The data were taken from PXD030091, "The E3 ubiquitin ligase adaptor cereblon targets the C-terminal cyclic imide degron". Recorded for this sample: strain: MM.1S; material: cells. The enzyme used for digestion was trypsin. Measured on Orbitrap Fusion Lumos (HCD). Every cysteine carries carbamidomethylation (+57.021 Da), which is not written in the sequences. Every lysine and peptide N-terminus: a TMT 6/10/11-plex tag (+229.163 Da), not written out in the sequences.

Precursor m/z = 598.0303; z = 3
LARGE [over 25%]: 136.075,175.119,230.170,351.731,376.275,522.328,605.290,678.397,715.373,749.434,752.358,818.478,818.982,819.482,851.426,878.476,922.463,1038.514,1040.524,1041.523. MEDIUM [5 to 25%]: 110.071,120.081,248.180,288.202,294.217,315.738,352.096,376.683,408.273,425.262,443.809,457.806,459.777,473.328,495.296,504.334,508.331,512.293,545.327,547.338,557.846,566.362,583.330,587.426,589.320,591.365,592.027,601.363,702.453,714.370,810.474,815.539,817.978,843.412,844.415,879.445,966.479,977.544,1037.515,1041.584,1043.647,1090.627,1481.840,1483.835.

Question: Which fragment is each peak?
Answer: y1 (376.275) | y2 (504.334) | y3 (591.365) | y4 (678.397) | y5 (749.434) | y6 (878.476) | y7 (977.544) | y8 (1090.627) | b1 (587.426) | b1^2 (294.217) | b2 (702.453) | b2^2 (351.731) | b3 (815.539) | b3^2 (408.273) | b4^2 (457.806) | b5 (1043.647) | b5^2 (522.328) | b6^2 (557.846) | b7^2 (601.363) | prec-18^3 (592.027) | tag ion (230.170)

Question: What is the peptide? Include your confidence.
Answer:
  KDIVEASSQK - 99%

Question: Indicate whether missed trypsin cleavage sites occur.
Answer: 1, on the C-terminal side of K1.

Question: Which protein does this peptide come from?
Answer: Cap-specific mRNA (nucleoside-2'-O-)-methyltransferase 1 (CMTR1, Q8N1G2, Homo sapiens), residues 114 to 123.

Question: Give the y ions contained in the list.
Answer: y1, y2, y3, y4, y5, y6, y7 and y8.